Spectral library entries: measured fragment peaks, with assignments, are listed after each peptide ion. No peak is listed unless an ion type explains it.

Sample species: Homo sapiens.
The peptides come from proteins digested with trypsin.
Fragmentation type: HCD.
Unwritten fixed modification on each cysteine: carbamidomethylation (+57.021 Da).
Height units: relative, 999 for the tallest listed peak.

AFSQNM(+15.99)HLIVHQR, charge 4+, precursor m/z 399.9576
110.0719 146 imm(H)
120.0814 999 imm(F)
175.1194 107 y1
191.1184 414 a2
198.0879 28 internal SQ-H2O
216.0986 85 internal SQ
219.1131 48 b2
220.6224 81 y3(2+)
223.1554 29 internal HL-CO
251.1506 56 internal HL
270.1565 39 y4(2+)
286.1520 41 y2-NH3
303.1782 135 y2
423.2115 34 y3-NH3
440.2376 316 y3
451.7712 100 y7(2+)
539.3066 384 y4
550.3113 60 y9-CH4SO(2+)
582.3109 36 y9(2+)
652.3911 354 y5
765.4757 189 y6
902.5350 72 y7
Confidence: very strong

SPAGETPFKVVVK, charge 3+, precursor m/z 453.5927
102.0551 123 imm(E)
120.0806 377 imm(F)
129.1020 999 y1-H2O
130.0860 280 y1-NH3
147.1124 408 y1
157.0967 311 a2
173.1279 80 y3(2+)
185.0915 166 b2
246.1804 65 y2
408.7694 76 y7(2+)
424.5822 168 y12(3+)
552.3253 78 y10(2+)
587.8433 139 y11(2+)
816.5316 121 y7
Confidence: very strong

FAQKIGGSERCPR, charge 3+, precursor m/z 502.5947
101.0715 211 imm(Q)
120.0810 783 imm(F)
175.1195 105 y1
191.1179 474 a2
200.1033 87 internal AQ
219.1130 237 b2
294.6556 69 y4(2+)
347.1709 88 b3
453.5709 285 y12(3+)
459.7134 545 y8(2+)
496.9200 136 parent-NH3(3+)
516.2562 950 y9(2+)
571.7888 93 y10-NH3(2+)
580.3039 999 y10(2+)
635.3286 105 y11-H2O(2+)
635.8203 280 y11-NH3(2+)
644.3336 796 y11(2+)
671.3412 81 y12-NH3(2+)
679.8514 372 y12(2+)
901.3893 131 y8-NH3
Confidence: very strong